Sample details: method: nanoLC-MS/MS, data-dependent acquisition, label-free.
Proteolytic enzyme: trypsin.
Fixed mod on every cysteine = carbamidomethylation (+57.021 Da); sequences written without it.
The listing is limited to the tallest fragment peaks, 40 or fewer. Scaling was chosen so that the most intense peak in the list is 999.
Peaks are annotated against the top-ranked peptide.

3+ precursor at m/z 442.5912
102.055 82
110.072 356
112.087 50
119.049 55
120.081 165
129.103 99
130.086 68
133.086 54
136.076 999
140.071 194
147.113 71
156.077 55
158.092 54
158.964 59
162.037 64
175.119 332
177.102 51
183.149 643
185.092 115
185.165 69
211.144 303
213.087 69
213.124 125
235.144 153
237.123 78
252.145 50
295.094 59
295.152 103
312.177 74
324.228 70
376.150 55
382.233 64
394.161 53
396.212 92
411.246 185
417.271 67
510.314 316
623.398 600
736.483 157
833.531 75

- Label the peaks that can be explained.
  y1: 175.12
y2: 312.18
y3: 411.25
y4: 510.31
y5: 623.40
y6: 736.48
y7: 833.53
y7++: 417.27
b3: 394.16
y1-NH3: 158.09
y2-NH3: 295.15
b2-H2O: 213.09
b3-H2O: 376.15
a1: 102.06
internal PI-CO: 183.15
internal PI: 211.14
internal PII: 324.23
immonium H: 110.07
immonium R-NH3: 112.09
immonium Y: 136.08

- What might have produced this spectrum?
  ETYVPIIVVHR
ID confidence: 99%

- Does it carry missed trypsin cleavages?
  No site was missed.

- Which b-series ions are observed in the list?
  b3.

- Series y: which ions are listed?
  y1, y2, y3, y4, y5, y6 and y7.